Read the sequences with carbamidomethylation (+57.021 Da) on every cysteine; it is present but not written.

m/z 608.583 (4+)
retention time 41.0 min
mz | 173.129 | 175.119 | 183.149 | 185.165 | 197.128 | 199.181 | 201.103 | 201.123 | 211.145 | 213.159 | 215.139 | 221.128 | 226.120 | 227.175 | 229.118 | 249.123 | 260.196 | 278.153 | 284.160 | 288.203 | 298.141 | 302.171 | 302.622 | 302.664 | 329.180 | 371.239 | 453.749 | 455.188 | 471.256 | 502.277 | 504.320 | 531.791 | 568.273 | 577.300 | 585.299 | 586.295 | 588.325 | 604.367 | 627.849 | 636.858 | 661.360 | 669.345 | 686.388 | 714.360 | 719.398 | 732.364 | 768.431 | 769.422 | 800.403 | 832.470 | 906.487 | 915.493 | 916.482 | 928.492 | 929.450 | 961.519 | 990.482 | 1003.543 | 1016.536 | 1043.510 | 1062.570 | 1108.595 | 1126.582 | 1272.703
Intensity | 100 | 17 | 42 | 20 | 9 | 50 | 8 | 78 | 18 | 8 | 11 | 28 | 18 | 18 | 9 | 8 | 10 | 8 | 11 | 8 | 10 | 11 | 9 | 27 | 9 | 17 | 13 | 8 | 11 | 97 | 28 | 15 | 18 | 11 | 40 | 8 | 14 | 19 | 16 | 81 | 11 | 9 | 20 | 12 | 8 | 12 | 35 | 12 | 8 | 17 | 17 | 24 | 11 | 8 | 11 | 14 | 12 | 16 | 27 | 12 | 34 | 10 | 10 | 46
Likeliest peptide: DKGGINFQSLVPLTELDKETVK
Match probability: 99%
Formula: C108H179N27O36 | Calculated mass: 2430.3006 Da | Matched intensity: 34% | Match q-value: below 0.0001 | Species: Echinococcus multilocularis | Precursor neutral mass: 2430.303 Da
Matched peaks:
226.12 b2-H2O
329.18 internal QSL
471.26 b5
531.79 y9++
568.27 b6-NH3
585.30 b6
588.33 y10++
604.37 y5
627.85 y11-H2O++
636.86 y11++
669.35 internal PLTELD
686.39 y12++
714.36 b7-H2O
719.40 y6
732.36 b7
832.47 y7
915.49 y16-NH3++
929.45 b9-H2O
961.52 y8
1043.51 b10-NH3
1062.57 y9
1272.70 y11

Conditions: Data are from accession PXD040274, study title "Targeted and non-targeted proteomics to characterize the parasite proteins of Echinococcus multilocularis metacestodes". Sample organism: Echinococcus multilocularis. The protease here was trypsin. Fragmentation used: HCD.